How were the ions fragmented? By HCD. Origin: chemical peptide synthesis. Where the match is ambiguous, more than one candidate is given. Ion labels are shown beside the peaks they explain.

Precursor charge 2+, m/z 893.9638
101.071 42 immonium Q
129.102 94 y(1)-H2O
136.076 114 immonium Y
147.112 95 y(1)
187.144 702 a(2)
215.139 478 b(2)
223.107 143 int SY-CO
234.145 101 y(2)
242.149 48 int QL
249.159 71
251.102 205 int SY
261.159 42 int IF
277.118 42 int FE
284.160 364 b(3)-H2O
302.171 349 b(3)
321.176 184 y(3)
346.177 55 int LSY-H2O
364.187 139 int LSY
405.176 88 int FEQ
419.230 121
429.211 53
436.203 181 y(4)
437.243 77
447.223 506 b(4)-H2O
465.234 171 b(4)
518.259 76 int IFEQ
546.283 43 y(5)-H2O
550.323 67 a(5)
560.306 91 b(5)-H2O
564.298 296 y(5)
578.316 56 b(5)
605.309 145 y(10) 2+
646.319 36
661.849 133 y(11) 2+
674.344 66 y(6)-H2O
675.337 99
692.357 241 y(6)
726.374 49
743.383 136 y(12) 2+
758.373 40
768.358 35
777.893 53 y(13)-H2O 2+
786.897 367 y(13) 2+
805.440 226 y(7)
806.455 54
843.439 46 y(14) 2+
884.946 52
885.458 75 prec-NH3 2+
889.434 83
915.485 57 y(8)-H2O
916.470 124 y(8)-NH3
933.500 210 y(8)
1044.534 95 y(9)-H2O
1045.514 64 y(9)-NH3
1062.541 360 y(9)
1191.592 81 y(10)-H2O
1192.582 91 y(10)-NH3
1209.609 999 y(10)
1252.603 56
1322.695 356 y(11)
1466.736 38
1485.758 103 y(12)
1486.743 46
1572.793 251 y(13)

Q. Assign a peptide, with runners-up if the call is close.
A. TLSYIFEQLQKDSSK - firm